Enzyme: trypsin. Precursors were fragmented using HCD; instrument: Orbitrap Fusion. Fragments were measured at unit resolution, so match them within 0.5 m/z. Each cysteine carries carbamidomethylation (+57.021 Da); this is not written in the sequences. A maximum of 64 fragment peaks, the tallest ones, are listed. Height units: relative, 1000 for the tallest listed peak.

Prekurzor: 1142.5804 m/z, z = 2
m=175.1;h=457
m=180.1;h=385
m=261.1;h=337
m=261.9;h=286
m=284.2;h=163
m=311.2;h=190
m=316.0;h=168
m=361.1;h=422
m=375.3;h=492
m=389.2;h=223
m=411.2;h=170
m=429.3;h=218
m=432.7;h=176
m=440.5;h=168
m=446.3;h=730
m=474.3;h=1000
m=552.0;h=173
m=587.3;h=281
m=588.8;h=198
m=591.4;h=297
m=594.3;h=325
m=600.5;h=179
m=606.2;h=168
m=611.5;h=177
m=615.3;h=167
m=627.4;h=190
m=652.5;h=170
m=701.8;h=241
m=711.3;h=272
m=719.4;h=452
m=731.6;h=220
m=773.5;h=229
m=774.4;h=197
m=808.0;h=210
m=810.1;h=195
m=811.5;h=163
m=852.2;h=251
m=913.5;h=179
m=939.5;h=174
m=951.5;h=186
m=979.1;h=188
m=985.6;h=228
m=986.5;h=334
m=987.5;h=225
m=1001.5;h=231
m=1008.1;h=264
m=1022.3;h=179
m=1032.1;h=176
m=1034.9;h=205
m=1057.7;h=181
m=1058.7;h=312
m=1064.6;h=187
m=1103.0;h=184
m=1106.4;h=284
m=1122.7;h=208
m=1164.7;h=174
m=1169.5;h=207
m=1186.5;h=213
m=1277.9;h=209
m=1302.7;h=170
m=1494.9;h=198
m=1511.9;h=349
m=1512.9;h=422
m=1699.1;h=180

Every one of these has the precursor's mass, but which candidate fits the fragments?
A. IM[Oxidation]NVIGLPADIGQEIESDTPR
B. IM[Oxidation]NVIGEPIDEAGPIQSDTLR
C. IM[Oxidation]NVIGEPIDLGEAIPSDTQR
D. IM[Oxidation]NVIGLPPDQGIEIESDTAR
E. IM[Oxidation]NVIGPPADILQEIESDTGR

B - IM[Oxidation]NVIGEPIDEAGPIQSDTLR.

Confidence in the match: 0.99
What each peak is: y1 (175.1) | b2 (261.1) | b3 (375.3) | y3 (389.2) | a4 (446.3) | b4 (474.3) | b5 (587.3) | y5 (591.4) | b6-NH3 (627.4) | y6 (719.4) | b7 (773.5) | y9 (986.5) | y9 13C (987.5) | y10 (1057.7) | y11 (1186.5) | y14-NH3 (1494.9) | y14 (1511.9)